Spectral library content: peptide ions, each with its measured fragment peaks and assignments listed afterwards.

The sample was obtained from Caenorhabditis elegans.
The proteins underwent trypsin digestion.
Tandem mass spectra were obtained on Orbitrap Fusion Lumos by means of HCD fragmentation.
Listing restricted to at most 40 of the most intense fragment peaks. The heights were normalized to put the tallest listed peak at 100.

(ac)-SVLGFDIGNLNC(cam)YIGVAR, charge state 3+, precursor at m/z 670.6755
[
[402.249,100] "y4"
[211.109,100] "b2-H2O"
[952.470,96] "y8"
[1236.621,81] "y11"
[838.434,56] "y7"
[229.119,49] "b2"
[515.334,47] "y5"
[342.204,40] "b3"
[678.398,40] "y6"
[1065.553,38] "y9"
[246.158,34] "y2"
[178.246,32]
[399.227,27] "b4"
[786.451,26]
[1179.598,25] "y10"
[320.126,25] "internal-GFD"
[120.081,20] "imm. F"
[661.793,19]
[787.444,19]
[602.330,19]
[1219.607,16] "y11-NH3"
[455.216,15]
[136.076,14] "imm. Y"
[175.121,13] "y1"
[433.209,13] "internal-LGFD"
[361.029,12]
[700.344,12]
[512.291,12]
[185.166,12]
[201.124,12] "a2"
[585.637,11]
[342.134,11]
[145.476,9]
[159.701,8]
[136.252,8]
[147.113,8]
[199.110,8]
[135.336,8]
[142.204,8]
[150.439,7]
]
Reliability: 0.99

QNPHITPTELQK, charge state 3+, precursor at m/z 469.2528
[
[715.401,100] "y6"
[674.329,73] "b6-NH3"
[459.212,65] "b4-H2O"
[460.199,60] "b4-NH3"
[235.120,45] "internal-PH"
[618.353,42] "y5"
[358.203,40] "y6++"
[129.102,39] "y1-H2O"
[258.146,39] "y2-NH3"
[147.113,39] "y1"
[816.453,37] "y7"
[148.070,34]
[226.083,31] "b2-NH3"
[388.259,31] "y3"
[517.301,29] "y4"
[656.326,26]
[198.088,25]
[573.277,25] "b5-NH3"
[432.200,25]
[533.802,23] "y9++"
[257.162,23] "y2-H2O"
[582.322,22] "y10++"
[545.280,22]
[181.061,21]
[215.138,20] "internal-IT"
[628.337,19]
[240.136,18]
[328.153,18] "internal-PTE"
[551.287,17]
[275.173,17] "y2"
[441.233,17]
[1278.146,16]
[225.099,16] "b2-H2O"
[809.452,16]
[199.109,16] "internal-TP"
[251.153,16] "internal-HI"
[597.293,15]
[411.226,15]
[173.130,15]
[428.231,15]
]
Reliability: 0.99

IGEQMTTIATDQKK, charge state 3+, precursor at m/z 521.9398
[
[690.383,100] "y6"
[246.183,91]
[276.157,74]
[277.120,57]
[619.347,48] "y5"
[147.113,47] "y1"
[376.189,47]
[247.146,46]
[896.410,42]
[423.224,41]
[315.133,41] "internal-GEQ"
[781.379,41]
[489.778,40]
[129.103,39] "y1-H2O"
[1005.568,38] "y9"
[726.367,36]
[258.146,33]
[1136.612,33] "y10"
[904.512,32] "y8"
[803.465,28] "y7"
[725.875,27] "y13++"
[518.299,27] "y4"
[465.256,25]
[503.287,25] "y9++"
[201.124,24]
[743.347,23] "b7-H2O"
[624.319,22] "y11-NH3++"
[1006.558,21]
[240.136,20]
[845.408,19]
[171.114,18] "b2"
[187.072,18]
[219.150,18]
[844.399,17]
[178.245,16]
[120.081,16]
[235.109,15]
[130.087,14] "y1-NH3"
[650.330,14]
[738.345,13]
]
Reliability: 0.99

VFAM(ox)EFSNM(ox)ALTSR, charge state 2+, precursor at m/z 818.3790
[
[895.433,100] "y8"
[1042.503,97] "y9"
[1107.545,90] "y10-CH4SO"
[1171.538,86] "y10"
[978.508,76] "y9-CH4SO"
[831.435,75] "y8-CH4SO"
[247.146,74] "b2"
[1325.639,53]
[219.150,53] "a2"
[363.201,52] "y3"
[808.401,41] "y7"
[318.185,40] "b3"
[263.140,39]
[684.809,38]
[187.145,38]
[356.221,37]
[1254.575,36]
[482.781,36]
[1190.590,36]
[175.120,35] "y1"
[547.323,35] "y5"
[1322.618,33]
[219.081,33]
[796.378,32]
[760.922,29]
[1261.603,29]
[215.140,28]
[760.401,27]
[148.075,27]
[786.388,25] "precursor-CH4SO++"
[495.195,24] "internal-FAM(ox)E"
[262.153,24] "y2"
[348.127,23] "internal-AM(ox)E"
[785.404,23]
[532.754,22]
[531.286,22]
[120.081,22] "imm. F"
[556.557,22]
[744.412,21]
[951.499,20]
]
Reliability: 0.99